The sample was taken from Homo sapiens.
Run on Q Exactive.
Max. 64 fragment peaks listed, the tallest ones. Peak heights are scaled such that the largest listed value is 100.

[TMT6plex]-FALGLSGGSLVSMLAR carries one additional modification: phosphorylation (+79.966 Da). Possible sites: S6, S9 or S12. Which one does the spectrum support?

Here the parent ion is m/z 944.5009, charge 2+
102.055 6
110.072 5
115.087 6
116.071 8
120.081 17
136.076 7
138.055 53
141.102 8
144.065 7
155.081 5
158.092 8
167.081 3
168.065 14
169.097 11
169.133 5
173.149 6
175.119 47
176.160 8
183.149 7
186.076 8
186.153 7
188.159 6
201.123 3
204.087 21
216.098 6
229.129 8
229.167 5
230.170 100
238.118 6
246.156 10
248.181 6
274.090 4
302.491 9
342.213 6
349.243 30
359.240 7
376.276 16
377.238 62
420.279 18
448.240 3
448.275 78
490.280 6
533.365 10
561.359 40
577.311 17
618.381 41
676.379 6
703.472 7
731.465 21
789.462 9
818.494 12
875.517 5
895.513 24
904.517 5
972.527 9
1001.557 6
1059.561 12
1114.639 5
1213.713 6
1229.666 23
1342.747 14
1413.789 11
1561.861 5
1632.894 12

Site: S9. Peptide: [TMT6plex]-FALGLSGGS[Phospho]LVSMLAR. S9 fits b6 at 818.494 and b7 at 875.517; the alternative, S6, fails to. The signal assigned to y5 at 577.311, y6 at 676.379 and y7 at 789.462 is compatible with S9 and not with S12.

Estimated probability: 99%
What each peak is:
ion	m/z
imm(F)	120.081
y1-NH3	158.092
y1	175.119
internal-LS	201.123
y2-NH3	229.129
cleaved tag	230.170
y2	246.156
y3-NH3	342.213
a1	349.243
y3	359.240
b1	377.238
a2	420.279
b2	448.275
y4	490.280
a3	533.365
b3	561.359
y5	577.311
b4	618.381
y6	676.379
a5	703.472
b5	731.465
y7	789.462
b6	818.494
b7	875.517
precursor-H3PO4++	895.513
y10-H3PO4	972.527
b9-H3PO4	1001.557
y11-H3PO4	1059.561
b10-H3PO4	1114.639
b11-H3PO4	1213.713
y13-H3PO4	1229.666
y14-H3PO4	1342.747
y15-H3PO4	1413.789